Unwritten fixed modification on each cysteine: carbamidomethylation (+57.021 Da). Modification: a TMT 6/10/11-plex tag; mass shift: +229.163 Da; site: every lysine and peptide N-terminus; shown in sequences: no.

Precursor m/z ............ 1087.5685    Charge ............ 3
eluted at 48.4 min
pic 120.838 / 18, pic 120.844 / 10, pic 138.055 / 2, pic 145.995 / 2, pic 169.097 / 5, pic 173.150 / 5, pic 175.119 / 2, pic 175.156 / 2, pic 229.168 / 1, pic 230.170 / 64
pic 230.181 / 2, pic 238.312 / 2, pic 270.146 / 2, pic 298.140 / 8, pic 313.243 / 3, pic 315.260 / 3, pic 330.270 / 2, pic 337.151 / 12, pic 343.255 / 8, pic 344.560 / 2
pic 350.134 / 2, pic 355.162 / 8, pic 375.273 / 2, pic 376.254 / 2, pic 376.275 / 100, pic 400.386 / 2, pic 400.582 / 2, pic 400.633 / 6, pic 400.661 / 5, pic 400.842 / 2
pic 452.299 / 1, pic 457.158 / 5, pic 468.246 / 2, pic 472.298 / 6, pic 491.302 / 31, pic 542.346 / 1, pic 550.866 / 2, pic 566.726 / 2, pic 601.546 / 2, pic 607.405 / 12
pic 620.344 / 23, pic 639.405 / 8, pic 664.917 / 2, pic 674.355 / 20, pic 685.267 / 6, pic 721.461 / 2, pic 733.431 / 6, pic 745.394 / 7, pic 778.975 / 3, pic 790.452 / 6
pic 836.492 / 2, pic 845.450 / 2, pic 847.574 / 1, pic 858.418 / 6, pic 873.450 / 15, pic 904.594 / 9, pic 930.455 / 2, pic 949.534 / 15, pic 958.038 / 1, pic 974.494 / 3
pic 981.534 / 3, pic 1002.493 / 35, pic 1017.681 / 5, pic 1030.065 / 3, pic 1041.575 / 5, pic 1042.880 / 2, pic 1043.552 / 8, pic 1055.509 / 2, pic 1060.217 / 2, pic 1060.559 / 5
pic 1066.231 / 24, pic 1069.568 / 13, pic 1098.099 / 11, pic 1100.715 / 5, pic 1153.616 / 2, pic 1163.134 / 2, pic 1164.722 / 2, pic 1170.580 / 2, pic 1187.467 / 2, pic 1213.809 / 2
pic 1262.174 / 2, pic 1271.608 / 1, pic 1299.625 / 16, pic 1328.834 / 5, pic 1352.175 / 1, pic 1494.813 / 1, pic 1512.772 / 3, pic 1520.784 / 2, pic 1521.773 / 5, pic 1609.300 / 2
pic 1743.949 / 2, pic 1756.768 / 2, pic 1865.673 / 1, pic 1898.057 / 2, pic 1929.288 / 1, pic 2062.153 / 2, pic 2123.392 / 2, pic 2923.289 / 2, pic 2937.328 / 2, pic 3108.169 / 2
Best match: IESDAQEPAEPEDDLDIM(+15.99)LGNKK
Match confidence: confident
Mods: oxidation on M18
Formula: C131[13C]12H233N30[15N]3O50S
Bond coverage: 14 of 22
Peak assignments: 230.170 = cleaved tag; 298.140 = internal-EPA; 315.260 = a1; 337.151 = internal-QEP-H2O; 343.255 = b1; 355.162 = internal-QEP; 376.275 = y1; 457.158 = internal-PEDD; 472.298 = b2; 607.405 = y7-CH4SO²⁺; 639.405 = y7²⁺; 674.355 = b4; 685.267 = internal-PEDDLD; 745.394 = b5; 845.450 = a6; 847.574 = y3; 873.450 = b6; 904.594 = y4; 949.534 = y13-CH4SO²⁺; 974.494 = a7; 981.534 = y13²⁺; 1002.493 = b7; 1017.681 = y5; 1066.231 = precursor-CH4SO³⁺; 1100.715 = y6-CH4SO; 1164.722 = y6; 1170.580 = b9; 1213.809 = y7-CH4SO; 1299.625 = b10; 1328.834 = y8-CH4SO; 1898.057 = y13-CH4SO

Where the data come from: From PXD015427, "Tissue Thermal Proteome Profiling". This one is from Rattus norvegicus. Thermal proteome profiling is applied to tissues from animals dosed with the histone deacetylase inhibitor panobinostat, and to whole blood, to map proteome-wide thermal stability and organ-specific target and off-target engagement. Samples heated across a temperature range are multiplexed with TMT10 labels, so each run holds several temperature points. Proteolysis was carried out with trypsin. Spectra were recorded on Q Exactive using HCD fragmentation.